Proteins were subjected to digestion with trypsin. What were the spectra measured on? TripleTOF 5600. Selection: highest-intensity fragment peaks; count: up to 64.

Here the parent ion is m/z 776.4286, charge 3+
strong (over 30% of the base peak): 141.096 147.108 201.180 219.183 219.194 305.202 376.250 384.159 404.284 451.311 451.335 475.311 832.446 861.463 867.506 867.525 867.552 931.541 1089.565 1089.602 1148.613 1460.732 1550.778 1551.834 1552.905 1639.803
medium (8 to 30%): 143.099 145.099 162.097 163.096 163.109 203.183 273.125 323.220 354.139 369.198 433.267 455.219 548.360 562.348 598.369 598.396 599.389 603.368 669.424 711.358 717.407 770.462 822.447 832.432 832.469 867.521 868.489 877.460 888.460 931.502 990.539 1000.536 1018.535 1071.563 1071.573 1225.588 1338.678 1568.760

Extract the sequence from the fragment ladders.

Precursor m/z 776.4286, charge 3+, neutral mass 2326.264 Da.

Here is the y series, read from the C-terminus and starting from water plus a proton (19.018):
y1 451.311: +432.293 = K(+304.21)
y2 598.396: +147.085 = F
y3 669.424: +71.028 = A
y4 770.462: +101.038 = T
y5 867.525: +97.063 = P
Remainder from the last y ion to MH+: 1459.75 = a gap, not read here

b ions in order from the N-terminus, measured from a proton (1.007):
b1 376.250: +375.243 = A with the terminal +304.21
b2 475.311: +99.061 = V
b3 603.368: +128.057 = Q
b4 717.407: +114.039 = N
b5 832.446: +115.039 = D
b6 931.502: +99.056 = V
b7 1018.535: +87.033 = S

Given the precursor mass, the b ion at 1018.535 and the y ion at 867.525 break bonds that are 442.22 apart: a gap, not read here

So far the sequence reads [iTRAQ8plex]-AVQNDVS[gap 442.22]PTAFK[iTRAQ8plex], with masses in place of the unread parts.

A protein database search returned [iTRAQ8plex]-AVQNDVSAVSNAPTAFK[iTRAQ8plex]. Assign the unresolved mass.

AVSNA weighs 442.218, for the gap of 442.22.
Whole peptide: calculated 2326.274 Da, measured 2326.264.

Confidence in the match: confident, 99%
Fragment assignments: y1 (451.31), y2 (598.40), y3 (669.42), y4 (770.46), y5 (867.53), b1 (376.25), b2 (475.31), b3 (603.37), b4 (717.41), b5 (832.45), b6 (931.50), b7 (1018.54), b8 (1089.60), b12 (1460.73), b7-18 (1000.54), b8-18 (1071.57), a7 (990.54)